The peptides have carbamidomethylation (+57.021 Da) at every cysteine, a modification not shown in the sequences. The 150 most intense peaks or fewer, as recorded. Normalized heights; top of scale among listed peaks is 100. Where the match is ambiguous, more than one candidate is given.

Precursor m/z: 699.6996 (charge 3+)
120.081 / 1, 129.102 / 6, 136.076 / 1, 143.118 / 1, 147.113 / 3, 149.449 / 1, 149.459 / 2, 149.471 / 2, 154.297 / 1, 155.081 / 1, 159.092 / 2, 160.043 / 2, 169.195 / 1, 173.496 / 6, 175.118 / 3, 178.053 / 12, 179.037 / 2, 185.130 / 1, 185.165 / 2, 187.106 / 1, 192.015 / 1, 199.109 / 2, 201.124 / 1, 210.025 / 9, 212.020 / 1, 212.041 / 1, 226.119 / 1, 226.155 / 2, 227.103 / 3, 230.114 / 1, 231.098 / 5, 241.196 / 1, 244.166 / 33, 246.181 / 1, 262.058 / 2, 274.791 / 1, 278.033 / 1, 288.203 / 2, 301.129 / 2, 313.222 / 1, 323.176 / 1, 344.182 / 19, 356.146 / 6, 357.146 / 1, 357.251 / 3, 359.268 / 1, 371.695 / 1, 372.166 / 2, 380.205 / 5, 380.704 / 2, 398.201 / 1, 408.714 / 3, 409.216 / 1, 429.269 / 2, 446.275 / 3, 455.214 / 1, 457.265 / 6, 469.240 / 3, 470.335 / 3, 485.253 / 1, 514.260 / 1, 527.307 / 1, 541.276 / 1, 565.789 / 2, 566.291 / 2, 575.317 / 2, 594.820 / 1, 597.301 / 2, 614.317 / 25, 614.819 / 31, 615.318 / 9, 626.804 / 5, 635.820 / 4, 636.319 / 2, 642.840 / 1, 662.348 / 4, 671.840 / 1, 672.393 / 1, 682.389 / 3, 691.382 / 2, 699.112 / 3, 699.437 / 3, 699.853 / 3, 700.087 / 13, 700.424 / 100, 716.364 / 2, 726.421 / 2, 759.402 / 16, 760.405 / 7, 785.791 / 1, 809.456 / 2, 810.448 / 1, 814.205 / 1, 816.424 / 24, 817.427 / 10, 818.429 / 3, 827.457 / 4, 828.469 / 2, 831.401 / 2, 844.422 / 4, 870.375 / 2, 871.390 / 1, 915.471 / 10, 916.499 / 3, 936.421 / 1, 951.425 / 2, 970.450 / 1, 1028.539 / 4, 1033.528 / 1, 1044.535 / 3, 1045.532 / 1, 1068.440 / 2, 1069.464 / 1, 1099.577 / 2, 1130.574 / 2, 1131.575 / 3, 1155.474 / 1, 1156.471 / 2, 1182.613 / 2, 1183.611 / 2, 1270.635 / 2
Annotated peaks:
175.12,y1 +R
288.20,y2 +L
446.28,y4 +AS
575.32,y5 +E
662.35,y6 +S
759.40,y7 +P
380.21,y7^2
816.42,y8 +G
408.71,y8^2
1044.54,y10 +EV
1270.64,y12 +PE
635.82,y12^2
726.42,b7
827.46,b8 +T
1182.61,b11 +PEE
371.70,y7-17^2
514.26,y10-17^2
809.46,b8-18
185.17,a2
313.22,int. IKA
356.15,int. PEE
455.21,int. PEEV
357.15,int. PEE isotope
380.70,y7^2 isotope
409.22,y8^2 isotope
636.32,y12^2 isotope
760.41,y7 isotope
817.43,y8 isotope
818.43,y8 2nd isotope
1045.53,y10 isotope
1183.61,b11 isotope
Ranking: {"VIKADAQTPEEVGPSEASLR": "99%"}
Mods: none | Molecular formula: C89H149N25O33 | Calculated mass: 2096.0750 Da | Error: +1.0 ppm | Explained intensity: 23% | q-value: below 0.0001 | Measured neutral mass: 2096.077 Da
Likely also present: GGWALAQTENQPK, charge 2, m/z 700.35; its peaks: y1 147.11, y2 244.17, b3 301.13, b4 372.17, b5 485.25, y6 716.36, y7 844.42, y9 1028.54, y10 1099.58

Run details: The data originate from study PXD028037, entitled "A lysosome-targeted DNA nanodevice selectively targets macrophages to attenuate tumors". The material is from Mus musculus. enzyme=trypsin. Precursors were fragmented using HCD; instrument: Orbitrap Fusion Lumos.